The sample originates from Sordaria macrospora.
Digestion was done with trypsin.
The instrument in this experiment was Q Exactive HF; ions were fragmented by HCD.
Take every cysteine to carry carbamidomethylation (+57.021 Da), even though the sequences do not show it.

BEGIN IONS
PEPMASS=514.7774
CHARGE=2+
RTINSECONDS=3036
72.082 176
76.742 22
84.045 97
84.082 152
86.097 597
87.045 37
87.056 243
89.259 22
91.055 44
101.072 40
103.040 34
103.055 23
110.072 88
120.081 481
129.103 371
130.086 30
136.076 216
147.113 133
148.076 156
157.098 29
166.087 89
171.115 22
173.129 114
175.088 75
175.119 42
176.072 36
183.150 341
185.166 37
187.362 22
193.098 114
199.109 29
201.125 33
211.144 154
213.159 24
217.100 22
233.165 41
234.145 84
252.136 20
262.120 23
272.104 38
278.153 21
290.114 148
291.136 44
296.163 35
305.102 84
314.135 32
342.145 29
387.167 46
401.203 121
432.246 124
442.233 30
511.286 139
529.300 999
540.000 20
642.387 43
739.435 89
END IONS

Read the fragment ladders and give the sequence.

Precursor (2+) at m/z 514.7774: neutral mass 1027.540 Da.

y ladder, starting at 19.018 for water plus a proton, read from the C-terminus:
y1 147.113: +128.095 = K
y2 234.145: +87.032 = S
y4 432.246: +198.101 = perhaps P + T (order unknown)
y5 529.300: +97.054 = P
y6 642.387: +113.087 = L/I
y7 739.435: +97.048 = P
From: last y ion; to: whole peptide (MH+); difference: 289.11 = a gap, left open

In the b series, reading runs from the N-terminus and begins at a proton (1.007):
b1 176.072: +175.065 = F with the terminal +27.99
b2 290.114: +114.042 = N
b3 387.167: +97.053 = P

Combined: [Formyl]-FNPLP[gap 198.101]SK. These steps give only the mass of each gap. L stands for leucine or isoleucine, which have the same mass.

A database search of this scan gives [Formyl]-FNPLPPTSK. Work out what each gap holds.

- PT: calculated 198.100, observed 198.101
Its calculated mass is 1027.534 Da, and the precursor gives 1027.540.

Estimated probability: 90%
Ions assigned: 529.300 = y5, 86.097 = Imm-L/I, 120.081 = Imm-F, 129.103 = y1-H2O, 183.150 = PL-CO internal, 87.056 = Imm-N, 148.076 = a1, 211.144 = PL internal, 84.082 = Imm-K-NH3, 290.114 = b2, 511.286 = y5-H2O, 147.113 = y1, 432.246 = y4, 739.435 = y7, 234.145 = y2, 387.167 = b3, 642.387 = y6, 272.104 = b2-H2O, 176.072 = b1, 296.163 = PPT internal, 130.086 = y1-NH3, 199.109 = PT internal, 262.120 = a2, 171.115 = PT-CO internal, 278.153 = PPT-H2O internal